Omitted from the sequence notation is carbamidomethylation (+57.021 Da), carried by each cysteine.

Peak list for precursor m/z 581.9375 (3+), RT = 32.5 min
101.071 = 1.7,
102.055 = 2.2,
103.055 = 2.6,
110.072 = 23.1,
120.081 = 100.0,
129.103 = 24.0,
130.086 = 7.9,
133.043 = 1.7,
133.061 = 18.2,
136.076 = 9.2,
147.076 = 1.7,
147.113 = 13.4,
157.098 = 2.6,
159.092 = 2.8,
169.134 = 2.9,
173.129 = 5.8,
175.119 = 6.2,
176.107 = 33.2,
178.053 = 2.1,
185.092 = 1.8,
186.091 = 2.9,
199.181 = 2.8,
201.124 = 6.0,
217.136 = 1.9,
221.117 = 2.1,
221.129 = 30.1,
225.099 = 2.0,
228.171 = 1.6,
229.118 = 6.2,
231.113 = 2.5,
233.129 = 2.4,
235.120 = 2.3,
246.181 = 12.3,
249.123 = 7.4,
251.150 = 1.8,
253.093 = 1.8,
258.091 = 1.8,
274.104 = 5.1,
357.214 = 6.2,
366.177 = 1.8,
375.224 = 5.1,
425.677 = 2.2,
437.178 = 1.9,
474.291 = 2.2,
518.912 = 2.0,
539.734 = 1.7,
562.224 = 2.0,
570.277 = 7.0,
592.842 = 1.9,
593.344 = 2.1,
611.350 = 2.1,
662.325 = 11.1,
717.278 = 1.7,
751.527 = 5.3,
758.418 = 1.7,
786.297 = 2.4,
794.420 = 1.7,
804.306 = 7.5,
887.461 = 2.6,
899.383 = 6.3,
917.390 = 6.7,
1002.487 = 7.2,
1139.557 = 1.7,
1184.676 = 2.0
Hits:
  FTGDPSHDFEHVEVK: 0.99
Modifications: none | Monoisotopic mass: 1742.7900 Da | Cleavages seen: 10 of 14 | Neutral mass: 1742.791 Da | Order not fixed by the main ion series: F1-T2, G3-D4, P5-S6, F9-E10
Peaks accounted for:
147.11 → y1
246.18 → y2
375.22 → y3
474.29 → y4
611.35 → y5
887.46 → y7
1002.49 → y8
1139.56 → y9
570.28 → y9++
662.33 → y11++
249.12 → b2
129.10 → y1-H2O
130.09 → y1-NH3
228.17 → y2-H2O
357.21 → y3-H2O
593.34 → y5-H2O
231.11 → b2-H2O
221.13 → a2
157.10 → int. PS-CO
185.09 → int. PS
201.12 → int. VE-CO
225.10 → int. SH
229.12 → int. VE
253.09 → int. HD
274.10 → int. TGD
366.18 → int. EHV
437.18 → int. DPSH
102.06 → E immonium
110.07 → H immonium
120.08 → F immonium

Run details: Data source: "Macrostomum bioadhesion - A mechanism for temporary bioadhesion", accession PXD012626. Sample source (organism): Macrostomum lignano. Sample details: strain: DV1; material: tail tissue; extract: deglycosylated. Digested with trypsin. Run on Q Exactive, fragmented with HCD.